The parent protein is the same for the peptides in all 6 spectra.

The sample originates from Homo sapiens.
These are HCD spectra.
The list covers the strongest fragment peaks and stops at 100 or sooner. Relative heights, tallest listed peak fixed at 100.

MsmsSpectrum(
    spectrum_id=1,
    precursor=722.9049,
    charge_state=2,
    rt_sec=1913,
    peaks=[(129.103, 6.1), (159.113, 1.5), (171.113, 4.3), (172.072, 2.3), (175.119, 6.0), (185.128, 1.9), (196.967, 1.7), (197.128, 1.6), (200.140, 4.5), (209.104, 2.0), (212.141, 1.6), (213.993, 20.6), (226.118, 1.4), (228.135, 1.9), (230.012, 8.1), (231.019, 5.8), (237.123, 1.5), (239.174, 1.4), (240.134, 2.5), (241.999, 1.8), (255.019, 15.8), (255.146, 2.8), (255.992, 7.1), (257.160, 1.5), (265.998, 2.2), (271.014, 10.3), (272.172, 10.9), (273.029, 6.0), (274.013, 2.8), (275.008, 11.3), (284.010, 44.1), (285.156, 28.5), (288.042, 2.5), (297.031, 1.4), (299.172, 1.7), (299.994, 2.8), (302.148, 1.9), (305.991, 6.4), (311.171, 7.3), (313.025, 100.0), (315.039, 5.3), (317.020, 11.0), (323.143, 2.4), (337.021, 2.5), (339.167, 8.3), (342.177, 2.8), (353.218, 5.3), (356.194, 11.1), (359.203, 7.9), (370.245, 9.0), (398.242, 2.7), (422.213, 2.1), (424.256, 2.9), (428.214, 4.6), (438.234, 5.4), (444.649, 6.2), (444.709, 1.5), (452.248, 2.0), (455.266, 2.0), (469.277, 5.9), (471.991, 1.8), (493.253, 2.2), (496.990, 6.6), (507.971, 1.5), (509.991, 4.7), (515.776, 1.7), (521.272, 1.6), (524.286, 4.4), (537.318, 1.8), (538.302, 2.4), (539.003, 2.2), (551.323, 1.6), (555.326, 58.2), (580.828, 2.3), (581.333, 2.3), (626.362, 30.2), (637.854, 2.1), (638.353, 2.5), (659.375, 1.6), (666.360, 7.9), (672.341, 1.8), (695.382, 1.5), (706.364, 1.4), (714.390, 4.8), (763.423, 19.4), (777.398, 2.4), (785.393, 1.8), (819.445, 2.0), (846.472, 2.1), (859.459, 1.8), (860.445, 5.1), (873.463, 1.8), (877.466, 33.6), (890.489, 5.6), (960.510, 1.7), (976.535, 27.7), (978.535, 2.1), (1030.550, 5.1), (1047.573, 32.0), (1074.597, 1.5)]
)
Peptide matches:
1. IGNIAVNHAPVSPR 99%
Matched peaks:
| m/z | ion |
|---|---|
| 171.11 | b2 |
| 172.07 | int. GN |
| 175.12 | y1 |
| 185.13 | int. IA |
| 197.13 | int. PV |
| 200.14 | int. NI-CO |
| 209.10 | int. HA |
| 228.14 | int. NI |
| 255.15 | y2-NH3 |
| 257.16 | a3 |
| 272.17 | y2 |
| 285.16 | b3 |
| 299.17 | int. NIA |
| 342.18 | y3-NH3 |
| 356.19 | int. GNIA |
| 359.20 | y3 |
| 370.25 | a4 |
| 398.24 | b4 |
| 422.21 | int. AVNH |
| 452.25 | b5-NH3 |
| 469.28 | b5 |
| 515.78 | y10-NH3^2 |
| 524.29 | y10^2 |
| 537.32 | y5-H2O |
| 538.30 | y5-NH3 |
| 551.32 | b6-NH3 |
| 555.33 | y5 |
| 580.83 | y11^2 |
| 581.33 | y11^2 iso1 |
| 626.36 | y6 |
| 637.85 | y12^2 |
| 638.35 | y12^2 iso1 |
| 666.36 | y13^2 |
| 714.39 | parent-NH3^2 |
| 763.42 | y7 |
| 819.45 | b8 |
| 859.46 | y8-H2O |
| 860.45 | y8-NH3 |
| 873.46 | b9-NH3 |
| 877.47 | y8 |
| 890.49 | b9 |
| 976.54 | y9 |
| 1030.55 | y10-NH3 |
| 1047.57 | y10 |

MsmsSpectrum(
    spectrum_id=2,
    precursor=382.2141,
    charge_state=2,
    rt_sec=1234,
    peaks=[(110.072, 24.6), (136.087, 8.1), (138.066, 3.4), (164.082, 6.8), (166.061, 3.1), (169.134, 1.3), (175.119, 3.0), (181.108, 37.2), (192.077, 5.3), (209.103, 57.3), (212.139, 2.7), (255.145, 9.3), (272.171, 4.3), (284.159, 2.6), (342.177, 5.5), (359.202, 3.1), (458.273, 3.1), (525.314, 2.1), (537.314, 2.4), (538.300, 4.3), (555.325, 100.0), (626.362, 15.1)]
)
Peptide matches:
1. HAPVSPR 99%
Matched peaks:
| m/z | ion |
|---|---|
| 110.07 | immonium H |
| 175.12 | y1 |
| 181.11 | a2 |
| 209.10 | b2 |
| 255.15 | y2-NH3 |
| 272.17 | y2 |
| 284.16 | int. PVS |
| 342.18 | y3-NH3 |
| 359.20 | y3 |
| 458.27 | y4 |
| 537.31 | y5-H2O |
| 538.30 | y5-NH3 |
| 555.33 | y5 |
| 626.36 | y6 |

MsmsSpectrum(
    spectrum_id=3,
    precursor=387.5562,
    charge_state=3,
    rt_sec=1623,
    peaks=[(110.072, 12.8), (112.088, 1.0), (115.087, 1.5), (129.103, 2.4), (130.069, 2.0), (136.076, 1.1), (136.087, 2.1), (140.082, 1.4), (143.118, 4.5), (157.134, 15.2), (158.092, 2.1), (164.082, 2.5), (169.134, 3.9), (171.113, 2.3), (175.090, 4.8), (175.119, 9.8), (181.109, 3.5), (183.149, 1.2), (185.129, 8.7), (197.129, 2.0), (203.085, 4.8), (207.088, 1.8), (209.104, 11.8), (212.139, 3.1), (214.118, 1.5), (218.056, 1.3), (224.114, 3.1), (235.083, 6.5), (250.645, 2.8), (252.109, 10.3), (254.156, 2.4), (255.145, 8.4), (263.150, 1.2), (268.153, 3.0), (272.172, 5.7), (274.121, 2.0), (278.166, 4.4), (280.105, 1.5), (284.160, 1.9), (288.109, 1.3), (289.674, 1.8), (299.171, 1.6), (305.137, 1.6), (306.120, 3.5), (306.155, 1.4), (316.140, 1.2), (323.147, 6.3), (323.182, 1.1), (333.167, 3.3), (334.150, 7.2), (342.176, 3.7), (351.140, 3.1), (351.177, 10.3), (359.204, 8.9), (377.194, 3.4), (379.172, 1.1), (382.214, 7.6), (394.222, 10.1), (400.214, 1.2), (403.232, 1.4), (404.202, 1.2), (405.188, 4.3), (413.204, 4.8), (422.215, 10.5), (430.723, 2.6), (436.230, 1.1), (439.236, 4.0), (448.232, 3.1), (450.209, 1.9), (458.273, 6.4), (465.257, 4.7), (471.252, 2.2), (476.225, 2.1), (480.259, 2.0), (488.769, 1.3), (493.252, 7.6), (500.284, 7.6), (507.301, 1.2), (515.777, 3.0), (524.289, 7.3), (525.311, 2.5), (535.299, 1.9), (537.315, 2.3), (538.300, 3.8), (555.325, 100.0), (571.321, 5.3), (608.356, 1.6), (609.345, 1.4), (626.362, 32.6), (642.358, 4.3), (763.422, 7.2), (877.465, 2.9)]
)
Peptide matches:
1. IAVNHAPVSPR 99%
Matched peaks:
| m/z | ion |
|---|---|
| 110.07 | immonium H |
| 112.09 | immonium R-NH3 |
| 143.12 | int. AV-CO |
| 157.13 | a2 |
| 158.09 | y1-NH3 |
| 169.13 | int. PV-CO |
| 171.11 | int. AV |
| 175.12 | y1 |
| 181.11 | int. HA-CO |
| 185.13 | b2 |
| 197.13 | int. PV |
| 209.10 | int. HA |
| 214.12 | int. VN |
| 224.11 | int. NH-CO |
| 252.11 | int. NH |
| 255.15 | y2-NH3 |
| 268.15 | b5^2 |
| 272.17 | y2 |
| 278.17 | y5^2 |
| 284.16 | int. PVS |
| 306.16 | int. HAP |
| 323.15 | int. NHA |
| 342.18 | y3-NH3 |
| 351.18 | int. VNH |
| 359.20 | y3 |
| 382.21 | y7^2 |
| 422.22 | int. AVNH |
| 430.72 | y8-NH3^2 |
| 439.24 | y8^2 |
| 458.27 | y4 |
| 480.26 | y9-NH3^2 |
| 488.77 | y9^2 |
| 507.30 | a5 |
| 515.78 | y10-NH3^2 |
| 524.29 | y10^2 |
| 535.30 | b5 |
| 537.32 | y5-H2O |
| 538.30 | y5-NH3 |
| 555.33 | y5 |
| 608.36 | y6-H2O |
| 626.36 | y6 |
| 763.42 | y7 |
| 877.47 | y8 |

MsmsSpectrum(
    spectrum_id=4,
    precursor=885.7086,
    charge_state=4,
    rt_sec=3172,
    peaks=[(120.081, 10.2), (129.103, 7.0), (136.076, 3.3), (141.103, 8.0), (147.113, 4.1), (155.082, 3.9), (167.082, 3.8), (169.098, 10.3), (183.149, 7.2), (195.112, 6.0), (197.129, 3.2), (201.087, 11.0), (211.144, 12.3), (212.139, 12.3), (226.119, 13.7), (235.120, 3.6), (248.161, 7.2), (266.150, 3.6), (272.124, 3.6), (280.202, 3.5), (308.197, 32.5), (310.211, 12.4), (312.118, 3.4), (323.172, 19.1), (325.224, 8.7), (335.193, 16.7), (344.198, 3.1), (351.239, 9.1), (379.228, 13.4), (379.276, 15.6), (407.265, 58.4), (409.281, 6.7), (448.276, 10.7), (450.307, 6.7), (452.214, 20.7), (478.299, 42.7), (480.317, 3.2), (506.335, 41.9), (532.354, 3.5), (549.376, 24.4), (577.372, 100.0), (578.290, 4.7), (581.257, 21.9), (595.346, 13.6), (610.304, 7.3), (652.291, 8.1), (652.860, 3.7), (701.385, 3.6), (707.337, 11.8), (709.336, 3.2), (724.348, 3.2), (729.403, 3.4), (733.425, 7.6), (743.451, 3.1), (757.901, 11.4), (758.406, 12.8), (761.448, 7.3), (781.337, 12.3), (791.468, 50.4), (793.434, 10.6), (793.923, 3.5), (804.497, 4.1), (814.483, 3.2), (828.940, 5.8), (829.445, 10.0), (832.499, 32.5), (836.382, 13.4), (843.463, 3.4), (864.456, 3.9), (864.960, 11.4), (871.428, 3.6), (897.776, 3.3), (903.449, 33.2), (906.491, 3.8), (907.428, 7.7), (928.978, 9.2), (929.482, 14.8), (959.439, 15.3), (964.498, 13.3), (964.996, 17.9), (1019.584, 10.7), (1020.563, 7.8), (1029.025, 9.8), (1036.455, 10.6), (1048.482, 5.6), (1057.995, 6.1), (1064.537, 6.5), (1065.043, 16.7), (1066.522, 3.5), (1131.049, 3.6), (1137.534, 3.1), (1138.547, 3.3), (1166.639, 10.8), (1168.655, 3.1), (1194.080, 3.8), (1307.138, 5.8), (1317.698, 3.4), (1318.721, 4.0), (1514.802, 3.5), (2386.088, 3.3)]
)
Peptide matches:
1. APPLVVPSAPPQEEAEAEAAAGGPHFLDPVFLSTK 99%
Matched peaks:
| m/z | ion |
|---|---|
| 120.08 | immonium F |
| 129.10 | y1-H2O |
| 141.10 | a2 |
| 147.11 | y1 |
| 155.08 | int. GP |
| 169.10 | b2 |
| 183.15 | int. PL-CO |
| 195.11 | int. PP |
| 197.13 | int. VP |
| 201.09 | int. EA |
| 211.14 | int. PL |
| 226.12 | int. PQ |
| 235.12 | int. PH |
| 248.16 | y2 |
| 266.15 | b3 |
| 272.12 | int. AEA |
| 308.20 | int. PPL |
| 310.21 | int. PLV |
| 323.17 | int. PPQ |
| 335.19 | y3 |
| 344.20 | int. PVF |
| 351.24 | a4 |
| 379.23 | b4 |
| 407.27 | int. PPLV |
| 409.28 | int. PLVV |
| 448.28 | y4 |
| 450.31 | a5 |
| 452.21 | int. PPQE |
| 478.30 | b5 |
| 506.34 | int. PPLVV |
| 549.38 | a6 |
| 577.37 | b6 |
| 578.29 | int. PSAPPQ |
| 581.26 | int. PPQEE |
| 595.35 | y5 |
| 652.29 | int. PPQEEA |
| 729.40 | y13^2 |
| 743.45 | b8-H2O |
| 757.90 | y14^2 |
| 758.41 | y14^2 iso1 |
| 761.45 | b8 |
| 791.47 | y7 |
| 793.43 | y15^2 |
| 804.50 | a9 |
| 814.48 | b9-H2O |
| 828.94 | y16^2 |
| 829.45 | y16^2 iso1 |
| 832.50 | b9 |
| 864.46 | y17^2 |
| 903.45 | y26^3 |
| 906.49 | y8 |
| 928.98 | y18^2 |
| 929.48 | y18^2 iso1 |
| 964.50 | y19^2 |
| 965.00 | y19^2 iso1 |
| 1019.58 | y9 |
| 1029.03 | y20^2 |
| 1064.54 | y21^2 |
| 1166.64 | y10 |
| 1514.80 | y14 |

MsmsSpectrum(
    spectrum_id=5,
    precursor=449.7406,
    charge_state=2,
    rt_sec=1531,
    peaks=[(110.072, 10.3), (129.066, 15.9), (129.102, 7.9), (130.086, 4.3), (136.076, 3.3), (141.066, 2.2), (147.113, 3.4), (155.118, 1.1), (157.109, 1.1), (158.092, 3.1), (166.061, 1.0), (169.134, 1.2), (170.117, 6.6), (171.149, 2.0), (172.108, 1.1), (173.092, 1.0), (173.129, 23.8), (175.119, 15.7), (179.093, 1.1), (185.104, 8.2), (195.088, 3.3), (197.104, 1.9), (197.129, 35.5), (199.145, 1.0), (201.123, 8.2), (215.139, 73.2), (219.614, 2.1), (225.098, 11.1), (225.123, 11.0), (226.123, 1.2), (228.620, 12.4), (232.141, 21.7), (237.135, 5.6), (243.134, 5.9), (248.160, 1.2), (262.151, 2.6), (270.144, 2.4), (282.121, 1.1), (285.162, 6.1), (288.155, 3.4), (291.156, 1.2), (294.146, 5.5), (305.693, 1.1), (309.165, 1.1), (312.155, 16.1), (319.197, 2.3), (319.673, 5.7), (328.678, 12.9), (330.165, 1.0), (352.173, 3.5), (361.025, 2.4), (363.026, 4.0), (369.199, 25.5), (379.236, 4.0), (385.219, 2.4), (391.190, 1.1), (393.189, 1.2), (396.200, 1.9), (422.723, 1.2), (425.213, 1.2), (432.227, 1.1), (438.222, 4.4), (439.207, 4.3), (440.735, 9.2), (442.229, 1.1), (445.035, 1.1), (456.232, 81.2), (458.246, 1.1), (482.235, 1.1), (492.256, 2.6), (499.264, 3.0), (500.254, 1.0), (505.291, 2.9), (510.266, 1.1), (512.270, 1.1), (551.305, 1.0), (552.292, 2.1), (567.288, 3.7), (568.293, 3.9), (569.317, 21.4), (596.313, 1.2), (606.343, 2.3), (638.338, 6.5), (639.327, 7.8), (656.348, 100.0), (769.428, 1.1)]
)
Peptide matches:
1. EISLSHGR 99%
Matched peaks:
| m/z | ion |
|---|---|
| 110.07 | immonium H |
| 157.11 | y1-H2O |
| 158.09 | y1-NH3 |
| 173.13 | int. IS-CO |
| 175.12 | y1 |
| 195.09 | int. HG |
| 197.10 | int. SH-CO |
| 201.12 | int. IS |
| 215.14 | a2 |
| 219.61 | y4-H2O^2 |
| 225.10 | int. SH |
| 225.12 | b2-H2O |
| 228.62 | y4^2 |
| 232.14 | y2 |
| 243.13 | b2 |
| 270.14 | int. SLS-H2O |
| 282.12 | int. SHG |
| 285.16 | y5^2 |
| 288.16 | int. SLS |
| 312.16 | b3-H2O |
| 319.67 | y6-H2O^2 |
| 328.68 | y6^2 |
| 330.17 | b3 |
| 352.17 | y3-NH3 |
| 369.20 | y3 |
| 385.22 | y7^2 |
| 425.21 | int. SLSH |
| 438.22 | y4-H2O |
| 439.21 | y4-NH3 |
| 440.74 | parent-H2O^2 |
| 456.23 | y4 |
| 512.27 | b5-H2O |
| 551.31 | y5-H2O |
| 552.29 | y5-NH3 |
| 569.32 | y5 |
| 638.34 | y6-H2O |
| 639.33 | y6-NH3 |
| 656.35 | y6 |
| 769.43 | y7 |

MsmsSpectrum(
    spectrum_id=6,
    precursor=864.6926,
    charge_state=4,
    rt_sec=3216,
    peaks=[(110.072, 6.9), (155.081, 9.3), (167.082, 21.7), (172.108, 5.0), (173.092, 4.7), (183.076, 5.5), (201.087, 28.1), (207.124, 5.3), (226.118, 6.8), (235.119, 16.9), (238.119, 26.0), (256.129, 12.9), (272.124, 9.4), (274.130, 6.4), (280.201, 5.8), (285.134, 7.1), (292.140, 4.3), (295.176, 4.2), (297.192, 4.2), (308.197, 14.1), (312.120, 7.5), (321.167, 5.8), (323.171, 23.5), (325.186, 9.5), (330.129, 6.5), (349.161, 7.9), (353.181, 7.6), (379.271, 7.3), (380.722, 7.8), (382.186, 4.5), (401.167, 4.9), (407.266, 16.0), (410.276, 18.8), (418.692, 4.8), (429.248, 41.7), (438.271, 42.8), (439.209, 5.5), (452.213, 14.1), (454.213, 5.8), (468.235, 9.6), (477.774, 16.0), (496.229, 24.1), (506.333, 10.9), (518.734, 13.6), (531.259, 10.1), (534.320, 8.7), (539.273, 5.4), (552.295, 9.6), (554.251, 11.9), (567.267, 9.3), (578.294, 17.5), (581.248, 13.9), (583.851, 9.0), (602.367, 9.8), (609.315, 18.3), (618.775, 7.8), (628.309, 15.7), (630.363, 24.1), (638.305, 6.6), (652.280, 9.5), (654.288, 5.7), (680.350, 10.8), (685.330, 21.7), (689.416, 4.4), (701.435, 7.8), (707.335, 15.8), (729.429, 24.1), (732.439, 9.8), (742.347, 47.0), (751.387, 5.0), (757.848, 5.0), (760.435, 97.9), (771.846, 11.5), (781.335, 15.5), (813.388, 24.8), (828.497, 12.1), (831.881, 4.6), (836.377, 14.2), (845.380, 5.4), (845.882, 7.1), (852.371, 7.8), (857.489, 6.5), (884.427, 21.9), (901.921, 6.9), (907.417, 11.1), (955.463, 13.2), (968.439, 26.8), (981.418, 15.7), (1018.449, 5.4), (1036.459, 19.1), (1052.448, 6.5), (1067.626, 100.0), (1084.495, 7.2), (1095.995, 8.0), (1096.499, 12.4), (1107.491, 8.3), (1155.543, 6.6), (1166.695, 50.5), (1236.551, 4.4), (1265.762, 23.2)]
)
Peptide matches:
1. PGLGLPPGAPPLVVPSAPPQEEAEAEAAAGGPHFLD 99%
Matched peaks:
| m/z | ion |
|---|---|
| 110.07 | immonium H |
| 155.08 | b2 |
| 226.12 | int. PGA |
| 238.12 | int. PSA-H2O |
| 256.13 | int. PSA |
| 272.12 | int. AEA |
| 292.14 | int. GPH |
| 297.19 | a4 |
| 308.20 | int. LPP |
| 312.12 | int. EEA-H2O |
| 323.17 | int. PPQ |
| 325.19 | b4 |
| 330.13 | int. EEA |
| 349.16 | int. GGPH |
| 353.18 | int. PSAP |
| 382.19 | int. PHF |
| 401.17 | int. EAEA |
| 407.27 | int. PPLV |
| 410.28 | a5 |
| 438.27 | b5 |
| 439.21 | int. GPHF |
| 452.21 | int. PPQE |
| 506.33 | int. PPLVV |
| 531.26 | y4 |
| 578.29 | int. PSAPPQ |
| 628.31 | y5 |
| 685.33 | y6 |
| 732.44 | a9 |
| 742.35 | y7 |
| 760.44 | b9 |
| 813.39 | y8 |
| 857.49 | b10 |
| 884.43 | y9 |
| 955.46 | y10 |
| 968.44 | y19^2 |
| 1067.63 | b12 |
| 1096.00 | y22^2 |
| 1096.50 | y22^2 iso1 |
| 1155.54 | y12 |
| 1166.70 | b13 |
| 1265.76 | b14 |

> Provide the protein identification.
Arrestin domain-containing protein 1 (ARRDC1, Q8N5I2).

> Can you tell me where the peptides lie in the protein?
EISLSHGR (8-15), IGNIAVNHAPVSPR (281-294), IAVNHAPVSPR (284-294), HAPVSPR (288-294), PGLGLPPGAPPLVVPSAPPQEEAEAEAAAGGPHFLD (295-330), APPLVVPSAPPQEEAEAEAAAGGPHFLDPVFLSTK (303-337).

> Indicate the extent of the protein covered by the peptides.
The peptides cover 65 of the 433 residues, i.e. 15%.